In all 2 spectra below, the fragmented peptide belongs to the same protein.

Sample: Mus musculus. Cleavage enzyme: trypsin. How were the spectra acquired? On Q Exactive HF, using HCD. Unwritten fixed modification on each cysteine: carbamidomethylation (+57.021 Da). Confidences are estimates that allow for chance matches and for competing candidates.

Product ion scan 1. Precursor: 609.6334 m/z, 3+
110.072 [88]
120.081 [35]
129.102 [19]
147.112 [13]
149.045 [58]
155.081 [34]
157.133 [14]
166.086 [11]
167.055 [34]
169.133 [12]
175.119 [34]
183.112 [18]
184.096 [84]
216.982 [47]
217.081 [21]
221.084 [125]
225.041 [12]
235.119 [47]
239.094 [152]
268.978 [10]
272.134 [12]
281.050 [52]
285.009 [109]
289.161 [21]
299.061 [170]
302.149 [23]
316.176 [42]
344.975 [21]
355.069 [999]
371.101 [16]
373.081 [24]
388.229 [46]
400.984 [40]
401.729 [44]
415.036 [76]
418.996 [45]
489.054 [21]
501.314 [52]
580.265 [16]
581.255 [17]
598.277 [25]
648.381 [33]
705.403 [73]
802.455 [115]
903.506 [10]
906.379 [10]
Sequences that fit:
#1 HPVSCK(succ)DTPGFIVNR (99%)
Fragment assignments: H immonium (110.072), F immonium (120.081), y1 (175.119), b2 (235.119), y2-NH3 (272.134), y2 (289.161), PGF internal (302.149), b3-H2O (316.176), y3 (388.229), y7^2+ (401.729), y4 (501.314), b5 (581.255), y5 (648.381), y6 (705.403), y7 (802.455), y8 (903.506), b7-H2O (906.379)

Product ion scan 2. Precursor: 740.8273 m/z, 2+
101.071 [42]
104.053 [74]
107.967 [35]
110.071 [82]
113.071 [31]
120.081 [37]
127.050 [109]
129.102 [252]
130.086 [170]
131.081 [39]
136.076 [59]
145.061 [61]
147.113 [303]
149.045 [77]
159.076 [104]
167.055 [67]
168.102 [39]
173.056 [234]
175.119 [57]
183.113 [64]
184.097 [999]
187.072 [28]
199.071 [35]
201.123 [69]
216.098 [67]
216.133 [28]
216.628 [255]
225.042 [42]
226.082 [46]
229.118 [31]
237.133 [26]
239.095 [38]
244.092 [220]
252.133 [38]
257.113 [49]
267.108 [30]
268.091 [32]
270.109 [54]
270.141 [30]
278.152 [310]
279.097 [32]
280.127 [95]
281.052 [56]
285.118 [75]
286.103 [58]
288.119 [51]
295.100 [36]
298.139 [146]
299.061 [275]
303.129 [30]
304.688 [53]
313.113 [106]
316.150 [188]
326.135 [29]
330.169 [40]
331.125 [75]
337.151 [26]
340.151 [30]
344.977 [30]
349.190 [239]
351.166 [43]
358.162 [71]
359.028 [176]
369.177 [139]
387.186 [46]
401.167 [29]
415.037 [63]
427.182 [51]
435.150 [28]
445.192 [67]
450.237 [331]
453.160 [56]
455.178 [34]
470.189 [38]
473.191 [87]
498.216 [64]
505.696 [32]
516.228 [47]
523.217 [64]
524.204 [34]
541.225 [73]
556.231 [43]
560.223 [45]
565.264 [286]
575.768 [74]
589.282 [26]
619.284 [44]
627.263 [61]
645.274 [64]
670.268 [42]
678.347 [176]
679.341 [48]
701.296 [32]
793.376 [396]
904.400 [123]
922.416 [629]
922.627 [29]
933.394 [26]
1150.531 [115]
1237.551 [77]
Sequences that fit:
#1 GDASK(succ)EDIDTAMK (99%)
Fragment assignments: M immonium (104.053), y1-H2O (129.102), y1-NH3 (130.086), AS-CO internal (131.081), a2 (145.061), y1 (147.113), AS internal (159.076), b2 (173.056), DA internal (187.072), DI-CO internal (201.123), a3 (216.098), b3-H2O (226.082), DI internal (229.118), b3 (244.092), DTA-H2O internal (270.109), y2 (278.152), DTA internal (288.119), SK(succ)-H2O internal (298.139), a4 (303.129), b4-H2O (313.113), SK(succ) internal (316.150), b4 (331.125), K(succ)E-H2O internal (340.151), y3 (349.190), K(succ)E internal (358.162), ASK(succ)-H2O internal (369.177), ASK(succ) internal (387.186), SK(succ)E-H2O internal (427.182), SK(succ)E internal (445.192), y4 (450.237), ASK(succ)E internal (516.228), b5-H2O (541.225), SK(succ)ED internal (560.223), y5 (565.264), y9^2+ (575.768), y10^2+ (619.284), b6-H2O (670.268), y6 (678.347), y7 (793.376), y8-H2O (904.400), y8 (922.416), y9 (1150.531), y10 (1237.551)

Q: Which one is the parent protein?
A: Hydroxyacyl-coenzyme A dehydrogenase, mitochondrial (Hadh, Q61425).

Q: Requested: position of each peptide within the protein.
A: HPVSCKDTPGFIVNR (207-221), GDASKEDIDTAMK (237-249).

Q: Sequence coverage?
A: Sequence coverage: 28/314 residues, 9%.